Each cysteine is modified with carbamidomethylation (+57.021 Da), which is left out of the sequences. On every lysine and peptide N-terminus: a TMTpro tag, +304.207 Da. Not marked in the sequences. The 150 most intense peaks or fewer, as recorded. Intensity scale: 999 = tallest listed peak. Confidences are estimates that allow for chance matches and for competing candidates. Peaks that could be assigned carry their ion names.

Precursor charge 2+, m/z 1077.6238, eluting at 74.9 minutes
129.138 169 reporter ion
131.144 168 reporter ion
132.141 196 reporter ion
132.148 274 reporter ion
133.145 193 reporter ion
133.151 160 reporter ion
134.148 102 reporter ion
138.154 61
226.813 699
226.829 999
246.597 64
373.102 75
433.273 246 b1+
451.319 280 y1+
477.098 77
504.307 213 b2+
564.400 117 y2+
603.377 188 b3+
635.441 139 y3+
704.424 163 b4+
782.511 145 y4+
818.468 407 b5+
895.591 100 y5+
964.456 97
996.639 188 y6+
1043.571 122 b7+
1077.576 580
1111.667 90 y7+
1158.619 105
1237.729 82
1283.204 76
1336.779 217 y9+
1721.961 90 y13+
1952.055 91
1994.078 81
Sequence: QAVTNPQN[Deamidated]TLFAIK
Probability correct: 99%
Mods: deamidation on N8 | Calculated monoisotopic mass: 2153.2341 Da | Precursor error: -0.5 ppm | Explained intensity: 56% | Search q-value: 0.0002 | Neutral mass: 2153.233 Da

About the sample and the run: Enzymatic digestion was performed using trypsin. The measurements were made on Orbitrap Fusion Lumos.